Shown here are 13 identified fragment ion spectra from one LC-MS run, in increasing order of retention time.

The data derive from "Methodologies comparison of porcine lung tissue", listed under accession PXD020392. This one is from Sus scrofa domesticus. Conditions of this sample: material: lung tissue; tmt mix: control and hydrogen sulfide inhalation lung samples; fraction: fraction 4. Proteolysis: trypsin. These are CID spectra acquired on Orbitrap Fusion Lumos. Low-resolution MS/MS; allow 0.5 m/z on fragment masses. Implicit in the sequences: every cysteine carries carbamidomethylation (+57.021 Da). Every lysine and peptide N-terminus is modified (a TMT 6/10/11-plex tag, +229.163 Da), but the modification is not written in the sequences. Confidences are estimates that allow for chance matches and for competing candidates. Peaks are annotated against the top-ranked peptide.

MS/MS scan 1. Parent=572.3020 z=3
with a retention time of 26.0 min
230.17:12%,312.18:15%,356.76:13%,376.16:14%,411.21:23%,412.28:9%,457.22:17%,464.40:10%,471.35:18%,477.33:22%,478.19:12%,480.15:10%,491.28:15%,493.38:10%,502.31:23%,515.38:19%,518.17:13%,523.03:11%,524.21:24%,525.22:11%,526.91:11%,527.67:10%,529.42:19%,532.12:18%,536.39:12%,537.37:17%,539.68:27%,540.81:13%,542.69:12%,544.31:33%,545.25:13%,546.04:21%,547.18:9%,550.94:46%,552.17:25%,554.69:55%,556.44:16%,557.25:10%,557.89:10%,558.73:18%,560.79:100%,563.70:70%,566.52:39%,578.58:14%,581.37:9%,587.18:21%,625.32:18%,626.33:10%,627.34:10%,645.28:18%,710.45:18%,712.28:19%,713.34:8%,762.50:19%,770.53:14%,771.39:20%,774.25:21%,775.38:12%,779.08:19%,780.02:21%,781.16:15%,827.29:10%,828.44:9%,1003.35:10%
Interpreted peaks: 312.18 [y2]; 411.21 [y3]; 524.21 [y4]; 625.32 [y5]; 712.28 [y6]; 356.76 [y6++]; 827.29 [y7]; 471.35 [y8++]; 457.22 [b2]; 544.31 [b3]; 645.28 [b4]; 774.25 [b5]; 1003.35 [b7]; 502.31 [b7++]; 627.34 [b4-H2O]; 566.52 [precursor-H2O+++]; 525.22 [y4 isotope]; 545.25 [b3 isotope]; 626.33 [y5 isotope]; 713.34 [y6 isotope]; 775.38 [b5 isotope]
Assignment: QVSTENDSTLVHR [99%]
PTMs: only the fixed ones
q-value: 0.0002
Order not shown by the fragments: Q1-V2, H12-R13

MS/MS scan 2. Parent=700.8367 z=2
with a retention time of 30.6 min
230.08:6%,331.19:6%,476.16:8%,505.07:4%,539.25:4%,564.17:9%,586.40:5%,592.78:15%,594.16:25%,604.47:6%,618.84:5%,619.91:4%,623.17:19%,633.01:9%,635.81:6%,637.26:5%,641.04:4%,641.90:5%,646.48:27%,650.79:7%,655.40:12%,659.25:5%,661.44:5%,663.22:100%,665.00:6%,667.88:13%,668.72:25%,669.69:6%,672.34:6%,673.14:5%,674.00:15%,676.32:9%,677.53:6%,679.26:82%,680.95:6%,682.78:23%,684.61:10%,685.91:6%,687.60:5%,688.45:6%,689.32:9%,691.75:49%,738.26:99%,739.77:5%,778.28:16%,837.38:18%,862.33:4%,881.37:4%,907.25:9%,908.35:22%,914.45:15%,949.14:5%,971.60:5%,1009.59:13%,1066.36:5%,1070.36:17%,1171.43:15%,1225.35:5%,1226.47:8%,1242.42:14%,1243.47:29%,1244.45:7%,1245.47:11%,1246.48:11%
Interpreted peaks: 564.17 [y5]; 663.22 [y6]; 778.28 [y7]; 907.25 [y8]; 1070.36 [y9]; 331.19 [b1]; 623.17 [b3]; 738.26 [b4]; 837.38 [b5]; 908.35 [b6]; 1066.36 [b8]; 1226.47 [b9]; 691.75 [precursor-H2O++]
Assignment: TYEDVATGCR [99%]
PTMs: only the fixed ones
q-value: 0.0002
Order not shown by the fragments: T7-G8

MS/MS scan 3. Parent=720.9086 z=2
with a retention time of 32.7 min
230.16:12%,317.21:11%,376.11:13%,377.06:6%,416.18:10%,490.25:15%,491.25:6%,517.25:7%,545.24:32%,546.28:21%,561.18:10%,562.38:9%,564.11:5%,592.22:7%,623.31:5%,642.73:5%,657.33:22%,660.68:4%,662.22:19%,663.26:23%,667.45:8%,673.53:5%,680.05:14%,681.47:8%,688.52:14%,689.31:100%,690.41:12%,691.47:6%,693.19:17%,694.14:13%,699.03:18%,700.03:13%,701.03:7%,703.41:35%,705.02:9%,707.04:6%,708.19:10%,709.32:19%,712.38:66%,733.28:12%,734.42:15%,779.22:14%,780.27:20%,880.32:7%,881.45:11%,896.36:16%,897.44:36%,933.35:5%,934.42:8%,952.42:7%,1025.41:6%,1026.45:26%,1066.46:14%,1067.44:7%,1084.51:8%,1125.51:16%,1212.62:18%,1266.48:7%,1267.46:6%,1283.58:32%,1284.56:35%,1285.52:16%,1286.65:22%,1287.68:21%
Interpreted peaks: 376.11 [y1]; 490.25 [y2]; 561.18 [y3]; 662.22 [y4]; 733.28 [y5]; 896.36 [y6]; 1025.41 [y7]; 317.21 [b1]; 416.18 [b2]; 545.24 [b3]; 708.19 [b4]; 779.22 [b5]; 880.32 [b6]; 933.35 [b7-H2O]; 934.42 [b7-NH3]; 517.25 [a3]; 491.25 [y2 isotope]
Assignment: SVEYATANK [99%]
PTMs: only the fixed ones
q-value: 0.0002
Order not shown by the fragments: none

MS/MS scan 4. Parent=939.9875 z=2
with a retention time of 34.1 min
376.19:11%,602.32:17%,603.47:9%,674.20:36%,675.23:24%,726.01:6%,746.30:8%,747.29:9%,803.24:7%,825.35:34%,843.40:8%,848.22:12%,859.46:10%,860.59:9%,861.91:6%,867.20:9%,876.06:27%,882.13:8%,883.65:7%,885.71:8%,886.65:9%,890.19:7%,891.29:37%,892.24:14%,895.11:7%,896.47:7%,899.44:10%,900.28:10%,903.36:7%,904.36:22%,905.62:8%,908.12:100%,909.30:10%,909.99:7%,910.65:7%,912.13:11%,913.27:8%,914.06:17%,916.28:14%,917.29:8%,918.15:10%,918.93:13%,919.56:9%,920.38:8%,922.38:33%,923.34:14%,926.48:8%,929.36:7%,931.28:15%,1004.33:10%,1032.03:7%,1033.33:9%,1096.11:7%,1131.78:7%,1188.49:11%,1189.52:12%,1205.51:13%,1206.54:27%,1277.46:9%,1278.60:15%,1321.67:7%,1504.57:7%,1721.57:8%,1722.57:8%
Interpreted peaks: 376.19 [y1]; 602.32 [y3]; 746.30 [y5]; 1205.51 [y9]; 674.20 [b4]; 1277.46 [b10]; 1188.49 [y9-NH3]; 903.36 [a6]
Assignment: SLEDQETTGSPEK [90%]
PTMs: only the fixed ones
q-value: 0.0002
Order not shown by the fragments: S1-D4, Q5-T8, G9-S10, P11-E12

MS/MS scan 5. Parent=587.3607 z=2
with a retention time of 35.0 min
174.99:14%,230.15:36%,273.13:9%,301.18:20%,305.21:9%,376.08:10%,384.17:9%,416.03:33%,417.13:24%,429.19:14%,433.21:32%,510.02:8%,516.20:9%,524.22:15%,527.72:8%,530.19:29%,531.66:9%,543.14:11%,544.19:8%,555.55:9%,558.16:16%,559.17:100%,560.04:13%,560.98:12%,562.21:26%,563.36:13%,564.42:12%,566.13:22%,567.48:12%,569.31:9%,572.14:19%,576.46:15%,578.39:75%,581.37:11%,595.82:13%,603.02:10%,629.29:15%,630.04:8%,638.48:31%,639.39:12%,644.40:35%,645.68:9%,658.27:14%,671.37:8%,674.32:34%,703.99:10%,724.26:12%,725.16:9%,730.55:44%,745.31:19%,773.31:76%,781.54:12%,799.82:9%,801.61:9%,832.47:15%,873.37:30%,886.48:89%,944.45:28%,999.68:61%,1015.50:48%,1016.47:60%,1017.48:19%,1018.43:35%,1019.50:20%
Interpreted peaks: 174.99 [y1]; 658.27 [y6]; 873.37 [y8]; 301.18 [b1]; 429.19 [b2]; 516.20 [b3]; 674.32 [b5]; 773.31 [b6]; 886.48 [b7]; 999.68 [b8]; 273.13 [a1]; 745.31 [y7 or a6]; 578.39 [precursor-H2O++]
Assignment: AQSSAVLLR [99%]
PTMs: only the fixed ones
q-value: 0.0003
Order not shown by the fragments: S4-A5

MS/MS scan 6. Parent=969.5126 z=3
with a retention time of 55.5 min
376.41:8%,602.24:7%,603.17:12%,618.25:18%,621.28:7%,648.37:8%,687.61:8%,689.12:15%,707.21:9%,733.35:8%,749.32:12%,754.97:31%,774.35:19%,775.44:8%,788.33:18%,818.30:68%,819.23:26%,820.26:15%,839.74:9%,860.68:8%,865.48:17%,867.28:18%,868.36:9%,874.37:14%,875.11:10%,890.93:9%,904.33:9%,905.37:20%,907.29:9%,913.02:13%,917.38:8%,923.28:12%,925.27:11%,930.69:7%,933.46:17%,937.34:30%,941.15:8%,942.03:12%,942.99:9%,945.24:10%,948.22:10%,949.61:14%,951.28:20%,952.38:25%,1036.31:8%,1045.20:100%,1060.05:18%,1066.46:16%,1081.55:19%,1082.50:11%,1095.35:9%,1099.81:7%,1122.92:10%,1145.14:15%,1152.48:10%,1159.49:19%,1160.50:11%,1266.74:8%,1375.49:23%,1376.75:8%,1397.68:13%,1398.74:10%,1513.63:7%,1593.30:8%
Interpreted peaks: 376.41 [y1]; 818.30 [y5]; 933.46 [y6]; 1159.49 [y8]; 1060.05 [y14++]; 707.21 [y14+++]; 788.33 [b6]; 687.61 [b9++]; 874.37 [b12++]; 923.28 [b13++]; 1045.20 [b15++]; 865.48 [b12-H2O++]; 819.23 [y5 isotope]; 1160.50 [y8 isotope]
Assignment: VSISGDKVELTCPEDPESEK [90%]
PTMs: only the fixed ones
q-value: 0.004
Order not shown by the fragments: V1-D6, K7-E9, L10-C12, P16-E19

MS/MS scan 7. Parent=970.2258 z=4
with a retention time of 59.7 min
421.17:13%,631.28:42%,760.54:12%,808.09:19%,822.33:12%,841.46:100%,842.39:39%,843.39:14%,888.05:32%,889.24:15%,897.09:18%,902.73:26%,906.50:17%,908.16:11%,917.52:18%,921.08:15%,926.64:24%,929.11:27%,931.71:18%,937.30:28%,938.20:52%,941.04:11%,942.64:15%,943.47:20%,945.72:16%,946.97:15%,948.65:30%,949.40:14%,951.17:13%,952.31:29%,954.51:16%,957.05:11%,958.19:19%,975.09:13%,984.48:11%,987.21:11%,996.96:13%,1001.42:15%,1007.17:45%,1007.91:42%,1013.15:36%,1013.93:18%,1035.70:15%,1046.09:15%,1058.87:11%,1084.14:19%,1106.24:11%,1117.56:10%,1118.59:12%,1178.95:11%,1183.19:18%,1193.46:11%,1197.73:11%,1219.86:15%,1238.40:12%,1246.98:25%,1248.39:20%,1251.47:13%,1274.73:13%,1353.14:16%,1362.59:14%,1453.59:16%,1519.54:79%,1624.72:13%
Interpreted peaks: 631.28 [y4]; 841.46 [y6]; 421.17 [y6++]; 954.51 [y7]; 822.33 [y13++]; 937.30 [y15++]; 1193.46 [y28+++]; 888.05 [b12++]; 945.72 [b13++]; 1246.98 [b18++]; 1519.54 [b23++]; 1353.14 [b20-H2O++]; 1453.59 [b22-H2O++]; 1624.72 [y25++ or b25++]; 842.39 [y6 isotope]
Assignment: AEVTEEVEDGKEDDDDEETENSLPIPASK [90%]
PTMs: only the fixed ones
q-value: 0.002
Order not shown by the fragments: E2-E12, T19-S22, P24-I25, P26-K29

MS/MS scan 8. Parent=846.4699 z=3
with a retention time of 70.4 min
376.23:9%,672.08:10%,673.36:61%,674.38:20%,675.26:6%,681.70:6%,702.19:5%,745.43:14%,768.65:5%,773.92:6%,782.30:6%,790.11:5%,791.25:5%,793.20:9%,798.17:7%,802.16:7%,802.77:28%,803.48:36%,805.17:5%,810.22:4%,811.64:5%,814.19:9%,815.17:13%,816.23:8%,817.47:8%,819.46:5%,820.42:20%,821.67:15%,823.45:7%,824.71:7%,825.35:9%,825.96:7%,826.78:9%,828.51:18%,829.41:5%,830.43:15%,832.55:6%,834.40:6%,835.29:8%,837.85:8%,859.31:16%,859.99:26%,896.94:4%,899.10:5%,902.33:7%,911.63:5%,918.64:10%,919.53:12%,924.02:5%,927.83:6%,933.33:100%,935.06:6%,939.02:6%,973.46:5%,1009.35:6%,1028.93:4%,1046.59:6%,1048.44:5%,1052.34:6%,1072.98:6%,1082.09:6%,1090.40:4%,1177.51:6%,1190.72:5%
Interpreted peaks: 376.23 [y1]; 673.36 [y4]; 820.42 [y5]; 1048.44 [y7]; 1177.51 [y8]; 918.64 [y14++]; 745.43 [b9++]; 802.77 [b10++]; 859.31 [b11++]; 672.08 [b8-H2O++]; 933.33 [y6 or b12++]
Assignment: KDEEEGTIEDLFPTVK [90%]
PTMs: only the fixed ones
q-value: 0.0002
Order not shown by the fragments: K1-D2, E3-I8, P13-V15

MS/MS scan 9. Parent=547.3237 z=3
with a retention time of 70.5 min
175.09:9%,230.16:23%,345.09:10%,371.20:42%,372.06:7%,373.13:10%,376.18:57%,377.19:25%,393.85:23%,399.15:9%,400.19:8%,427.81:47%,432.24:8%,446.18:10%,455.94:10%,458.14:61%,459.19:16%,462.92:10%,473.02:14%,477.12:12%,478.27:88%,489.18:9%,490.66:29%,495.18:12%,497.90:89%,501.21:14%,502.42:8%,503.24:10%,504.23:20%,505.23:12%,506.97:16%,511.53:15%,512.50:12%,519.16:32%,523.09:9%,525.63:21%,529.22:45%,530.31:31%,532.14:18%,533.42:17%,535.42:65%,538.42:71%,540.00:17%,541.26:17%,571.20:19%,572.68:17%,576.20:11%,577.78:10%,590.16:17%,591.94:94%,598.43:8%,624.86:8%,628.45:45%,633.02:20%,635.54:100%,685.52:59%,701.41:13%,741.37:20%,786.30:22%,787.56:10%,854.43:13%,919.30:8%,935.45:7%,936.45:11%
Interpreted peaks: 175.09 [y1]; 371.20 [y3]; 458.14 [y4]; 571.20 [y5]; 685.52 [y7]; 786.30 [y8]; 393.85 [y8++]; 741.37 [b5]; 854.43 [b6]; 478.27 [b7++]; 535.42 [b9++]; 591.94 [b10++]; 635.54 [b11++]; 495.18 [b3-H2O]; 497.90 [b8-H2O++ or y10-H2O++]; 506.97 [y10++ or b8++]; 628.45 [y6 or b4]; 372.06 [y3 isotope]; 459.19 [y4 isotope]
Assignment: SPVDIITGGISPVR [99%]
PTMs: only the fixed ones
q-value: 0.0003
Protein: Lipopolysaccharide-responsive and beige-like anchor protein (LRBA, A0A0B8RTI4)
Order not shown by the fragments: S1-I5, P12-V13

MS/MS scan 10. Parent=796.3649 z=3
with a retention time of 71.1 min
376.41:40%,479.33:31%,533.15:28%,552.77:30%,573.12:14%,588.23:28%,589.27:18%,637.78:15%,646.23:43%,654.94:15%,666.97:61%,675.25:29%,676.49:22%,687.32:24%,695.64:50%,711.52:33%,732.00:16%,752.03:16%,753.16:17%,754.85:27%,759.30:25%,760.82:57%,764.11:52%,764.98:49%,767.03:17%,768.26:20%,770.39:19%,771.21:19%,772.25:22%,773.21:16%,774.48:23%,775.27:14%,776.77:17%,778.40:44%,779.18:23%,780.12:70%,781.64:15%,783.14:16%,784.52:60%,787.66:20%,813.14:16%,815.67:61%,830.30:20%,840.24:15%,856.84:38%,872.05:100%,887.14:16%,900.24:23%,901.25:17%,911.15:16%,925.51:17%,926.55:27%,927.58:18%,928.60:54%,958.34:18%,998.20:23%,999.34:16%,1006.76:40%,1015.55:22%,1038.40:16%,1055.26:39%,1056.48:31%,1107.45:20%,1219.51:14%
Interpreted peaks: 764.11 [y6]; 1055.26 [y9]; 1219.51 [b10]; 666.97 [b11++]; 695.64 [b12++]; 1107.45 [b19++]; 1038.40 [y9-NH3]; 925.51 [b16-H2O++]
Assignment: GEVNAADAFDIGSFDEEDTR [90%]
PTMs: only the fixed ones
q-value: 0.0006
Order not shown by the fragments: G1-D10, S13-F14, D15-T19

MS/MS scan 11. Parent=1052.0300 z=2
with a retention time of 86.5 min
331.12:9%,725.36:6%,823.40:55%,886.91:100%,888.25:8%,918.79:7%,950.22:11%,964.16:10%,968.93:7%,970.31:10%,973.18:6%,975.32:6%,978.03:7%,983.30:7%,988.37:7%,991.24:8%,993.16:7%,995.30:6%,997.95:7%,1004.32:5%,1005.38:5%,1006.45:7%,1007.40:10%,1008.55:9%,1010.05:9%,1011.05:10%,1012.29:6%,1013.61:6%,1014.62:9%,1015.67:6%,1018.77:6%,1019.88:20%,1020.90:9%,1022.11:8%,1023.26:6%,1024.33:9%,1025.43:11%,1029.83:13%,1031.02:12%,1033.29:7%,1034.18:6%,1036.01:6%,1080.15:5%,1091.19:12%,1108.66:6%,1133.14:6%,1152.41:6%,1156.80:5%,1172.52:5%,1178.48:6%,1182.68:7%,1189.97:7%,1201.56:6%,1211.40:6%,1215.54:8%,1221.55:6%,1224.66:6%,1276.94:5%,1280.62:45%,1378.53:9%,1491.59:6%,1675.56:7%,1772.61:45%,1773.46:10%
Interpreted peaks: 823.40 [y5]; 1215.54 [y8]; 1378.53 [y9]; 1491.59 [y10]; 1772.61 [y13]; 886.91 [y13++]; 331.12 [b1]; 725.36 [b5]; 1280.62 [b9]; 1773.46 [y13 isotope]
Assignment: TPPSLYNYDWWYLR [90%]
PTMs: only the fixed ones
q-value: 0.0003
Order not shown by the fragments: P2-S4, N7-D9, W10-R14

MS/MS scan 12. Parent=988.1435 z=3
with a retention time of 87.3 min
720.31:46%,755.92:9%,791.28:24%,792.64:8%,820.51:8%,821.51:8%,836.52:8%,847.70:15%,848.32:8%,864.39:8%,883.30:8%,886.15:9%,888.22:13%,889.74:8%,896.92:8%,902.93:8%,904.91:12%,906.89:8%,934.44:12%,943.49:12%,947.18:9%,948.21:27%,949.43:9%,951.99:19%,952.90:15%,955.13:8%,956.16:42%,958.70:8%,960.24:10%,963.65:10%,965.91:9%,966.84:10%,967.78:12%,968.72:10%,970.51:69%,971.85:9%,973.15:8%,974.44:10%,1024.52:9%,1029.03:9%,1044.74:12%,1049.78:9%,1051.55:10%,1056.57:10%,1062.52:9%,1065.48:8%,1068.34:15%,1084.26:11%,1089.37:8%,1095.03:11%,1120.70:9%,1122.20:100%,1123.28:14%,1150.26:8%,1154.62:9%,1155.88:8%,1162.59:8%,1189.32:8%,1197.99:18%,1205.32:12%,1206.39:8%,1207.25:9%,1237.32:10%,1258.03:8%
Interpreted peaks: 720.31 [y4]; 1068.34 [y7]; 1062.52 [b6]; 755.92 [b10++]; 883.30 [b13++]; 1122.20 [b17++]; 791.28 [y5 or b11++]
Assignment: VYDYYETAEFAIAEYNAPCSK [90%]
PTMs: only the fixed ones
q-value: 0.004
Order not shown by the fragments: V1-E6, T7-F10, A11-A13, Y15-A17, P18-K21

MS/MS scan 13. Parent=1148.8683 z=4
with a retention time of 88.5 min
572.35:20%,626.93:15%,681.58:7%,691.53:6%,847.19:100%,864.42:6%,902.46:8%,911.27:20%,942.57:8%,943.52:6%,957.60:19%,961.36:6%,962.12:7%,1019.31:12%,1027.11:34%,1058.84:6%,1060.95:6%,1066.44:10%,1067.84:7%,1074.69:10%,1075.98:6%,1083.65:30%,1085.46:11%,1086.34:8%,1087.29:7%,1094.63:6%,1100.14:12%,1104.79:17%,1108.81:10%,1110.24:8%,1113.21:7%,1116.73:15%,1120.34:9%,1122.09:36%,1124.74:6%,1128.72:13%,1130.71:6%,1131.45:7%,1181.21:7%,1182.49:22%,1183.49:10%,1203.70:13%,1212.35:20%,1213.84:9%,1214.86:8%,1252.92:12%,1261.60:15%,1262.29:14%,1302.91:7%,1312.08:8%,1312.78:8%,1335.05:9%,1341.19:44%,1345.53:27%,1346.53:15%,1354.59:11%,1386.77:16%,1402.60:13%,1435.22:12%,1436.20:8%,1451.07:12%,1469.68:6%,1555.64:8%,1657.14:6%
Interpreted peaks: 572.35 [y3]; 1252.92 [y7]; 626.93 [y7++]; 691.53 [y8++]; 847.19 [y11++]; 911.27 [y12++]; 1019.31 [y14++]; 1212.35 [y17++]; 1261.60 [y18++]; 1182.49 [b8]; 1345.53 [b9]; 1402.60 [b10]; 1085.46 [b17++]; 1386.77 [b22++]; 1451.07 [b23++]; 1555.64 [b25++]; 1213.84 [y28+++ or b19++]; 1183.49 [b8 isotope]; 1346.53 [b9 isotope]
Assignment: YYPTAEEVYGPEVETIVQEEDTQPLTEPIIKPVK [90%]
PTMs: only the fixed ones
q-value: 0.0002
Order not shown by the fragments: Y1-V8, P11-I16, Q18-E20, D21-T22, P24-L25, P28-K31, P32-K34